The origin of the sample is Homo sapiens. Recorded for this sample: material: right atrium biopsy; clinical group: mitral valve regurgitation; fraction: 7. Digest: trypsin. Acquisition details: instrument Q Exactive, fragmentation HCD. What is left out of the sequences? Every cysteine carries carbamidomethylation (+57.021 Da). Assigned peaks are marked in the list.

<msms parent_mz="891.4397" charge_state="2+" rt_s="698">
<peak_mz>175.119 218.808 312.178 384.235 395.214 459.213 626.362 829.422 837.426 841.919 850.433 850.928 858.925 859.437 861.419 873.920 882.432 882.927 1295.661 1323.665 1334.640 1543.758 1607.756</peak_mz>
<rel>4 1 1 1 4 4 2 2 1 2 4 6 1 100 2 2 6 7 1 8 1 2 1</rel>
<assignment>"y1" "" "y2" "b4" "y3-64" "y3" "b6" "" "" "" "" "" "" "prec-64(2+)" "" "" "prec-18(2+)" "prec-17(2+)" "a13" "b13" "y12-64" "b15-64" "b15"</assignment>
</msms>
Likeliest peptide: AVGRLEAVSHTSDM[Oxidation]HR - probable
PTMs: oxidation on M14 | Chemical formula: C72H120N26O25S | Theoretical neutral mass: 1780.8639 Da | Precursor error: +0.6 ppm | Share of listed intensity explained: 87% | Cleavages seen: 5 of 15 | Measured neutral mass: 1780.865 Da